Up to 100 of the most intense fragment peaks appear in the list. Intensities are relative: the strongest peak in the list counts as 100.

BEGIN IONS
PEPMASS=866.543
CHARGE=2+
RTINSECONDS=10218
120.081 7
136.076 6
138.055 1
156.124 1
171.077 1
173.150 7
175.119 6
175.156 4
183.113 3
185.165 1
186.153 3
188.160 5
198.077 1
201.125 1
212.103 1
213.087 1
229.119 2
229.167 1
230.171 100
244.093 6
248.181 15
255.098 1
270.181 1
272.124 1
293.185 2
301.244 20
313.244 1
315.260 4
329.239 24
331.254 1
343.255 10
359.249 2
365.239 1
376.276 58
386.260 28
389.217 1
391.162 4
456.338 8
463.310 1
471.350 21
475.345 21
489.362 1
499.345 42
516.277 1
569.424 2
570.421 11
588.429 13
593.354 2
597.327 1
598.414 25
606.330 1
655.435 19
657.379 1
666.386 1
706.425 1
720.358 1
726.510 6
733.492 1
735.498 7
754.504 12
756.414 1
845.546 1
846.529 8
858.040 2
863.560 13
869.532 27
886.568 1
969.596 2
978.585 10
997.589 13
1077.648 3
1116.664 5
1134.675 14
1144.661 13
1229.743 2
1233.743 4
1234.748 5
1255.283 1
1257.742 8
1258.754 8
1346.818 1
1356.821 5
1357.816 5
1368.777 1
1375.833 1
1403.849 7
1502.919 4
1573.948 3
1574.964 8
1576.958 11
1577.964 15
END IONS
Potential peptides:
  [TMT6plex]-VGLVGVDQFLVK[TMT6plex] (prob. 99%)
PTMs: a TMT 6/10/11-plex tag on the N-terminus and a TMT 6/10/11-plex tag on K12
Molecular formula: C76[13C]8H140N16[15N]2O20
Calculated mass: 1731.0700 Da
Share of listed intensity explained: 79%
Bond coverage: 11 of 11
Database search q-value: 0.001
Species: Homo sapiens
Order not shown by the fragments: none
Peak labels:
230.171	cleaved tag
376.276	y1
499.345	b3
386.260	b2
869.532	b7
598.414	b4
329.239	b1
471.350	a3
475.345	y2
301.244	a1
655.435	b5
1134.675	y8
1144.661	b9
863.560	y5
588.429	y3
997.589	b8
754.504	b6
570.421	y3-18
978.585	y6
1258.754	b10+i
846.529	y5-17
1257.742	b10
735.498	y4
120.081	imm F
1403.849	y11
726.510	a6
244.093	DQ internal
1357.816	b11+i
1116.664	y8-18
1234.748	y9+i
1356.821	b11
1233.743	y9
391.162	DQF internal
1077.648	y7
1229.743	a10
969.596	a8
359.249	y1-17
389.217	QFL internal
1346.818	y10
270.181	GLV internal
272.124	GVD internal

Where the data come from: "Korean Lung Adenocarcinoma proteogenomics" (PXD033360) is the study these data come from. Organism(s): Homo sapiens. Conditions of this sample: material: lung tissue; clinical group: never-smoker lung adenocarcinoma without EGFR or ALK alteration; extract: tryptic peptides, high-pH reversed-phase fraction, global proteome; fraction: 23. Enzyme: trypsin. Tandem mass spectra were obtained on Q Exactive by means of HCD fragmentation.